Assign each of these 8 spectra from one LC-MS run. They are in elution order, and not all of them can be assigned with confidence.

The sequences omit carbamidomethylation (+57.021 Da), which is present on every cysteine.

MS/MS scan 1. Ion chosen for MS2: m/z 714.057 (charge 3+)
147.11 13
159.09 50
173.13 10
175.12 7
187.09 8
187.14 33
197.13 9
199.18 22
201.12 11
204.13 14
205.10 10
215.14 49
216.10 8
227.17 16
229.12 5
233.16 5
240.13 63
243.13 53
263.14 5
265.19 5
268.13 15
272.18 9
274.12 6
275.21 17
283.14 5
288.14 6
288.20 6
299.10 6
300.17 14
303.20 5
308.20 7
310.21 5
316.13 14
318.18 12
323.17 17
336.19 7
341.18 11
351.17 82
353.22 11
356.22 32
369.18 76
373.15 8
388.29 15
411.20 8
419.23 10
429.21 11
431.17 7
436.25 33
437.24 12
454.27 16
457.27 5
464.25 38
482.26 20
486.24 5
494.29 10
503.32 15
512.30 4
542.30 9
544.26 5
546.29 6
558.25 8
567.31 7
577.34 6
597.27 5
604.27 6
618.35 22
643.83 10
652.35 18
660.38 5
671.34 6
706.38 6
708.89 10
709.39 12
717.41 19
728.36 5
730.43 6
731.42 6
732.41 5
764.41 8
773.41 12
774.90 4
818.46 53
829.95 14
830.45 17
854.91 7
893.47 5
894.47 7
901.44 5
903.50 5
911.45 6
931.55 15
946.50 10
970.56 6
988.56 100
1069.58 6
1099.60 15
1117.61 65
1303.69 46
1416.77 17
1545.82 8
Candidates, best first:
- N[-17.0265]GLTLIELWEGLTVDDIKK (confidence 0.70)
Annotated peaks: 988.56: y9+ | 351.17: b4-H2O+ | 369.18: b4+ | 1117.61: y10+ | 240.13: a3+ | 243.13: internal-IE | 818.46: y7+ | 159.09: imm W | 215.14: internal-LT | 1303.69: y11+ | 464.25: b5-H2O+ | 187.14: internal-LT-CO | 356.22: internal-LIE | 618.35: y5+ | 199.18: internal-LI-CO | 482.26: b5+ | 717.41: y6+ | 652.35: y11++ | 275.21: y2+ | 830.45: y14++ M+1 | 1416.77: y12+ | 454.27: a5+ | 227.17: internal-LI | 503.32: y4+ | 388.29: y3+ | 268.13: b3+ | 1099.60: y10-H2O+ | 931.55: y8+ | 829.95: y14++ | 300.17: internal-LW | 316.13: internal-WE | 147.11: y1+ | 773.41: y13++ | 709.39: y12++ M+1 | 201.12: internal-TV | 429.21: internal-ELW | 341.18: a4+ | 708.89: y12++ | 173.13: internal-TV-CO | 643.83: y11-NH3++ | 542.30: internal-IELW | 197.13: internal-LT-H2O | 1545.82: y13+ | 558.25: internal-ELWE | 411.20: internal-ELW-H2O | 764.41: y13-H2O++ | 373.15: internal-WEG | 431.17: internal-TVDD | 288.14: internal-WE-CO | 706.38: b7-H2O+ | 577.34: b6-H2O+ | 970.56: y9-H2O+ | 229.12: internal-DI | 457.27: y8-H2O++ | 486.24: internal-LWEG

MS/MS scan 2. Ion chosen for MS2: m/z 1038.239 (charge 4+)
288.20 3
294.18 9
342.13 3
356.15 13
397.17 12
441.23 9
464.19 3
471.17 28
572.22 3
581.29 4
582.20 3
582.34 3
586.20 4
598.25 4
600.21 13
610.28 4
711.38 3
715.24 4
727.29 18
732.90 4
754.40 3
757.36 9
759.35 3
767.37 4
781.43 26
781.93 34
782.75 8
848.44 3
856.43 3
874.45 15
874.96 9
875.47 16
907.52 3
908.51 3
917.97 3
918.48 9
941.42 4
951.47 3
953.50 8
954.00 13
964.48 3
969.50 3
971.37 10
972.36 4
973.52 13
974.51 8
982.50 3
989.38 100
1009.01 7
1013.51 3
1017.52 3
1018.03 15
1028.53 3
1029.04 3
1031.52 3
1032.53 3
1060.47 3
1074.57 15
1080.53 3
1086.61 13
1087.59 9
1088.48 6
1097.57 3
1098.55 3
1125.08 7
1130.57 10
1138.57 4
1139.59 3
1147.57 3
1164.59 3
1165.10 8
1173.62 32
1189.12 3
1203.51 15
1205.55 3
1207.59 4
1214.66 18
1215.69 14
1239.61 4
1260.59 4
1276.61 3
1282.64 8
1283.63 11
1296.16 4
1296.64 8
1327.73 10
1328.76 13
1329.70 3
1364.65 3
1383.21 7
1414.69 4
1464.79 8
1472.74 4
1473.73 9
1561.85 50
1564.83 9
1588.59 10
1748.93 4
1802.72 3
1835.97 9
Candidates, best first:
- TLPPSDSNEFDPEEDEPTLEASWPHLQLVYEFFIR isolated at M+2 (confidence 0.99)
Molecular formula: C190H271N43O62
Explained intensity: 52%
Order not fixed by the main ion series: T1-E9, P12-E16, S22-W23, I34-R35
Annotated peaks: 1561.85: y12+ | 781.93: y12++ M+1 | 1173.62: y19++ | 471.17: internal-DPEE | 781.43: y12++ | 1214.66: y9+ | 1074.57: y17++ | 874.45: y6+ | 1203.51: b11+ | 1018.03: y16++ | 954.00: y15++ M+1 | 1086.61: y8+ | 356.15: internal-PEE | 973.52: y7+ | 600.21: internal-PEEDE | 397.17: internal-PPSD | 1327.73: y10+ | 441.23: internal-EPTL | 918.48: y14++ M+1 | 294.18: b3-H2O+ | 782.75: y19+++ | 953.50: y15++ | 1165.10: y19-NH3++ | 1464.79: y11+ | 1125.08: y18++ | 1009.01: y16-H2O++ | 1088.48: b10+ | 941.42: b9+ | 732.90: y11++ | 598.25: internal-PPSDSN | 582.34: y4+ | 917.97: y14++ | 856.43: y6-H2O+ | 288.20: y2+ | 1802.72: b16+ | 342.13: internal-DPE | 711.38: y5+ | 982.50: y24+++ | 1164.59: y19-H2O++

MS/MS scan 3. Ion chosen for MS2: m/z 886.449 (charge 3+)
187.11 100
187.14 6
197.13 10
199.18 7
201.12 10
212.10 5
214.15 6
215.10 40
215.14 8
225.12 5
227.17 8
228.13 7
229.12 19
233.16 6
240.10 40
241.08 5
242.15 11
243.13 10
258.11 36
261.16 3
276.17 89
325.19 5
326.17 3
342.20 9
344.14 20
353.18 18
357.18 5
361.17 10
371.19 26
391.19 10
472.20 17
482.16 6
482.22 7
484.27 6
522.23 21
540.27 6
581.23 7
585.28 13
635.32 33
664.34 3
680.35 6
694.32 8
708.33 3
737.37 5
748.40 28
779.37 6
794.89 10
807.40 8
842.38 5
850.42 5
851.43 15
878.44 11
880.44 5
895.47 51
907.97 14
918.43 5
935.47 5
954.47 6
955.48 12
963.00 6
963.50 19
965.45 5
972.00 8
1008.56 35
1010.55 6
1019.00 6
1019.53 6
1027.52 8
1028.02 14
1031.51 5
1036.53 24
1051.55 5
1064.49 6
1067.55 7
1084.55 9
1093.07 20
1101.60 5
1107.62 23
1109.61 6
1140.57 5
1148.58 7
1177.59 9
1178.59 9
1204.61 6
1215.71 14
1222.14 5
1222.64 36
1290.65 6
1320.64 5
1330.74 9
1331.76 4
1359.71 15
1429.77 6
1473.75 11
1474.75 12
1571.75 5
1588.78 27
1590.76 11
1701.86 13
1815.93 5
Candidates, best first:
- DVEQLEQLIDNHDVIFLLMDTR isolated at M+1 (confidence 0.99)
Molecular formula: C116H186N30O39S
Explained intensity: 79%
Order not fixed by the main ion series: D1-V2, T21-R22
Annotated peaks: 187.11: a2+ | 276.17: y2+ | 895.47: y7+ | 215.10: b2+ | 240.10: internal-EQ-H2O | 258.11: internal-EQ | 1222.64: y10+ | 1008.56: y8+ | 635.32: y5+ | 748.40: y6+ | 1588.78: y13+ | 371.19: internal-EQL | 1036.53: y17++ | 1107.62: y9+ | 522.23: y4+ | 344.14: b3+ | 1093.07: y18++ | 229.12: internal-VE | 963.50: y16-NH3++ | 353.18: internal-EQL-H2O | 472.20: b4+ | 1359.71: y11+ | 851.43: y14++ | 907.97: y15++ | 1028.02: y17-NH3++ | 585.28: b5+ | 1701.86: y14+ | 1474.75: y12+ M+1 | 955.48: b8+ | 878.44: y7-NH3+ | 242.15: internal-QL | 1473.75: y12+ | 201.12: internal-VE-CO | 243.13: internal-LE | 391.19: y3+ | 794.89: y13++ | 1084.55: y18-NH3++ | 342.20: internal-LID | 227.17: internal-LI | 1027.52: y17-H2O++ | 215.14: internal-LE-CO | 972.00: y16++ | 1148.58: y19-NH3++ | 199.18: internal-LI-CO | 482.16: internal-DNHD | 680.35: y11++ | 214.15: internal-QL-CO | 484.27: internal-LEQL | 963.00: y16-H2O++ | 233.16: internal-IF-CO | 842.38: b7+ | 1571.75: y13-NH3+ | 737.37: y12++ | 880.44: parent-NH3+++ | 225.12: internal-LE-H2O | 357.18: internal-VEQ | 261.16: internal-IF

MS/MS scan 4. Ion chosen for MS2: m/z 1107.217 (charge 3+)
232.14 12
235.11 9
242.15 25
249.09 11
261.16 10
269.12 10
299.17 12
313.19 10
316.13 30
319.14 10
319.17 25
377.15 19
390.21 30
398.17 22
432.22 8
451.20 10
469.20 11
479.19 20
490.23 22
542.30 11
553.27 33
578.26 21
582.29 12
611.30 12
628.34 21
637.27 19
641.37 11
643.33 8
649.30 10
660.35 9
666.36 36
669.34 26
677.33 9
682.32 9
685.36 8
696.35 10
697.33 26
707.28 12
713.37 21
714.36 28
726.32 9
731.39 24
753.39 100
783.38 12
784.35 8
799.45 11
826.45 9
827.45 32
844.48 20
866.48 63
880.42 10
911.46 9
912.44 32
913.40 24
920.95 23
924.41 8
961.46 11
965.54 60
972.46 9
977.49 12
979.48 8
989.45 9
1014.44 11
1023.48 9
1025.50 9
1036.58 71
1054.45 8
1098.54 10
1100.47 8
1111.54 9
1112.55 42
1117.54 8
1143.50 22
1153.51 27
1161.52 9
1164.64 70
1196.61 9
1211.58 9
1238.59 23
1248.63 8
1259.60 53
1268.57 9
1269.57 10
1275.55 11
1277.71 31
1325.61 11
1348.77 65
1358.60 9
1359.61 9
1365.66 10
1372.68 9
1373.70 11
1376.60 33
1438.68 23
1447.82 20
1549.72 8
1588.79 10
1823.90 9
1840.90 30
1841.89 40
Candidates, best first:
- YSGSSGWPTMVLVLPGNEALFSLETASDYVK isolated at M+1 (confidence 0.90)
Molecular formula: C151H228N34O48S
Explained intensity: 19%
Order not fixed by the main ion series: Y1-V11, L12-V13, P15-A19, T25-A26, S27-K31
Annotated peaks: 1259.60: y11+ | 1112.55: y10+ | 1841.89: y17+ M+1 | 912.44: y8+ | 1840.90: y17+ | 1153.51: b11+ | 920.95: y17++ | 713.37: y13-H2O++ | 377.15: b4-H2O+ | 977.49: y18++ | 611.30: y5+ | 783.38: y7+ | 707.28: b7-H2O+ | 1365.66: b13+ | 1025.50: y9+ | 1372.68: y12+ | 1823.90: y17-NH3+

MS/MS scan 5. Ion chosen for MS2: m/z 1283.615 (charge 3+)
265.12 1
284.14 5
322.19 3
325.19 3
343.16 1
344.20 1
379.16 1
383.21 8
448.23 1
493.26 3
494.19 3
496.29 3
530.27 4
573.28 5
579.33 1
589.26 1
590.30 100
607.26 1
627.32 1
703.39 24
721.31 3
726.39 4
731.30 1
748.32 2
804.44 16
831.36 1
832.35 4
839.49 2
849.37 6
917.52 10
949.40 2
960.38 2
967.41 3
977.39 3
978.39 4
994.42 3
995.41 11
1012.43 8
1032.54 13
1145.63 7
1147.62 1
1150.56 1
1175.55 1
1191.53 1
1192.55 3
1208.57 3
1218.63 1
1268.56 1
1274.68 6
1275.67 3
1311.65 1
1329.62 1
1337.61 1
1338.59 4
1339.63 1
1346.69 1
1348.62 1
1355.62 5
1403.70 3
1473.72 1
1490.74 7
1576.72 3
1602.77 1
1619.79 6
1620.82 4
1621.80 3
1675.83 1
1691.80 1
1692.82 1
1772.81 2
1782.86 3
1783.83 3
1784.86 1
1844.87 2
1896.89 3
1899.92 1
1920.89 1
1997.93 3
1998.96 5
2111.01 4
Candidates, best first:
- TYNDLNQYPVFPWVLTNYESEELDLTLPGNFR isolated at M+1 (confidence 0.80)
- TYNDLNQYPVFPWVLTN[+0.9840]YESEELDLTLPGNFR (confidence 0.05)
A deamidated peptide is hard to tell from a heavier isotope of the unmodified one.
Annotated peaks for the first candidate: 590.30: y5+ | 703.39: y6+ | 804.44: y7+ | 1032.54: y9+ | 995.41: b8-NH3+ | 917.52: y8+ | 1012.43: b8+ | 383.21: internal-PWV | 1490.74: y13+ | 1145.63: y10+ | 1274.68: y11+ | 849.37: b7+ | 1619.79: y14+ | 284.14: internal-PW | 573.28: y5-NH3+ | 1355.62: b11+ | 1338.59: b11-NH3+ | 832.35: b7-NH3+ | 726.39: internal-PVFPWV | 530.27: internal-VFPW | 2111.01: y18+ | 1208.57: b10+ | 994.42: b8-H2O+ | 1783.83: y30-NH3++ | 1997.93: y17+ | 493.26: y4+ | 1896.89: y16+ | 496.29: internal-PWVL | 494.19: b4+ | 1782.86: y15+ | 721.31: b6+ | 1403.70: y12+ | 322.19: y2+ | 343.16: internal-NDL | 1602.77: y14-NH3+ | 379.16: b3+ | 589.26: b5-H2O+ | 607.26: b5+ | 1191.53: b10-NH3+ | 1473.72: y13-NH3+ | 265.12: b2+ | 1337.61: b11-H2O+ | 344.20: internal-PVF | 1311.65: y22-H2O++ | 831.36: b7-H2O+

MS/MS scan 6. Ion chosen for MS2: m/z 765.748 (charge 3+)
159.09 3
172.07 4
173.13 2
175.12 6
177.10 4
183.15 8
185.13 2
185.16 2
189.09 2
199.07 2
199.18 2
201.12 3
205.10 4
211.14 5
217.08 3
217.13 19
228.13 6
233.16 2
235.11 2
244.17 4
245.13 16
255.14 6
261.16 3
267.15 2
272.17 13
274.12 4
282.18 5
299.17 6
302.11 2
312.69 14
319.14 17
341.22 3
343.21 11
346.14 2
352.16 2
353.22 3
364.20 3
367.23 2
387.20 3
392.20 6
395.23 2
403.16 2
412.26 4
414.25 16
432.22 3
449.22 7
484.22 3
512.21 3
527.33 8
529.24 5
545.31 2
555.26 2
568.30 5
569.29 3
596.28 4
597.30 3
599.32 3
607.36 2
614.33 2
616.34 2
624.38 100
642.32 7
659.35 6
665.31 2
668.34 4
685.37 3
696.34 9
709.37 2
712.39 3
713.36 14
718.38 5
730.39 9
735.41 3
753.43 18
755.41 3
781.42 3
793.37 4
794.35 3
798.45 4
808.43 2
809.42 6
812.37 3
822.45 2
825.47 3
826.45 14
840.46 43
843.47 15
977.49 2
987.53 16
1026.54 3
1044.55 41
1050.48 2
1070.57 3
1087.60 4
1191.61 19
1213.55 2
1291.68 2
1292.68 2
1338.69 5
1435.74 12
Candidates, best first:
- GFFPPPFPPVRDPLFPVDPR isolated at M+1 (confidence 0.85)
Molecular formula: C114H160N26O25
Explained intensity: 14%
Order not fixed by the main ion series: G1-F2, F7-P13, F15-V17
Annotated peaks: 843.47: y7+ | 826.45: y14++ | 713.36: y6-NH3+ | 272.17: y2+ | 730.39: y6+ | 449.22: b4+ | 255.14: y2-NH3+ | 175.12: y1+ | 205.10: b2+ | 177.10: a2+ | 387.20: y3+ | 825.47: y7-H2O+ | 352.16: b3+

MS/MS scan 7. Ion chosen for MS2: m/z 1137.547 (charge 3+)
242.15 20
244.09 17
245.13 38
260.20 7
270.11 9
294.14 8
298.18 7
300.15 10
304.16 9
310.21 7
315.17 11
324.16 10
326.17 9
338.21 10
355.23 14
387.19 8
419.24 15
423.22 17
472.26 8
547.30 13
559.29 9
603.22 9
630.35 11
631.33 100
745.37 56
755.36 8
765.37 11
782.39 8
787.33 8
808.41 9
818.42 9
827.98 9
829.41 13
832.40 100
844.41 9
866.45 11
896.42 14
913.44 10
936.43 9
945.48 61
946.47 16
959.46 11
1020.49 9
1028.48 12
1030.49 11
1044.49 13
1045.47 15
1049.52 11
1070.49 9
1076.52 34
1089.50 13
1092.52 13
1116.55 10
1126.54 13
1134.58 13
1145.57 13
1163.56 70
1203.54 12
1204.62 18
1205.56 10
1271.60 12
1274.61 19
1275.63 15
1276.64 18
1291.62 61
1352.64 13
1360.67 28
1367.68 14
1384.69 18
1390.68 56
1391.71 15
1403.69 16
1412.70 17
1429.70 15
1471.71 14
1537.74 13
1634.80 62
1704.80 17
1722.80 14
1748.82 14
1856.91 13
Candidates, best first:
- QLLSNPEMMVQIM[+15.9949]ENPFVQSMLSNPDLMR isolated at M+2 (confidence 0.98)
Molecular formula: C145H238N38O46S5
Explained intensity: 60%
Order not fixed by the main ion series: Q1-L2, S4-E7, V10-Q11, M13-E14, P25-D26, L27-R29
Annotated peaks: 631.33: y5+ | 832.40: y7+ | 1163.56: y10+ | 1634.80: y14+ | 945.48: y8+ | 1291.62: y11+ | 1390.68: y12+ | 745.37: y6+ | 245.13: internal-PF | 1076.52: y9+ | 242.15: b2+ | 1274.61: y11-NH3+ | 1384.69: b12+ | 244.09: internal-EN | 419.24: y3+ | 1367.68: b12-NH3+ | 1748.82: y15+ | 896.42: b8-NH3+ | 355.23: b3+ | 1126.54: b10-NH3+ | 1044.49: b9+ | 1537.74: y13+ | 1271.60: b11+ | 765.37: b7-NH3+ | 315.17: internal-LSN | 338.21: b3-NH3+ | 913.44: b8+ | 559.29: internal-PFVQS | 326.17: internal-PDL | 472.26: internal-MVQI | 782.39: b7+

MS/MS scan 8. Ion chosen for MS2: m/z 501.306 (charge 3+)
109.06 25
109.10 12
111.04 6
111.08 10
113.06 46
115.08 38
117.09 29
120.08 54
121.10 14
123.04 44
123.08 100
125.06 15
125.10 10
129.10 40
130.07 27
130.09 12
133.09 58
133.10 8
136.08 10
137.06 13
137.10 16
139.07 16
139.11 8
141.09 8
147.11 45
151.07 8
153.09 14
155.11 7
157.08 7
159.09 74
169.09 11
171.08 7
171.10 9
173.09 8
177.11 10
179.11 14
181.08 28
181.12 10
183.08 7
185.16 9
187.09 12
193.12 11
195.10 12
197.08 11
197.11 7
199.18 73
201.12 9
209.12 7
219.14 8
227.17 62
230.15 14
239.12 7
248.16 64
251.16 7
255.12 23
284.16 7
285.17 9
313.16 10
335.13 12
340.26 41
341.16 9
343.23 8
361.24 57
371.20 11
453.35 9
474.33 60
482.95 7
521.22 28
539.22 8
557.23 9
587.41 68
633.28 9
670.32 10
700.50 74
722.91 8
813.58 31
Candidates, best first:
- EAWTSLLLLLLTK isolated at M+1 (confidence 0.99)
Molecular formula: C72H121N15O19
Explained intensity: 37%
Order not fixed by the main ion series: E1-L6
Annotated peaks: 700.50: y6+ | 159.09: imm W | 587.41: y5+ | 248.16: y2+ | 474.33: y4+ | 361.24: y3+ | 147.11: y1+ | 340.26: internal-LLL | 129.10: y1-H2O+ | 813.58: y7+ | 230.15: y2-H2O+ | 130.09: y1-NH3+ | 670.32: b6-H2O+ | 557.23: b5-H2O+ | 453.35: internal-LLLL | 343.23: y3-H2O+ | 173.09: a2+ | 183.08: b2-H2O+

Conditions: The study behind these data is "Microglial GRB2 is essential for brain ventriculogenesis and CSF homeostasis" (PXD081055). This one is from Mus musculus. Experimental condition: material: whole brain; genotype: wild type (Grb2 fl/fl control). Proteins were digested with trypsin. Peptides were fragmented with HCD and the spectra were recorded on Q Exactive Plus.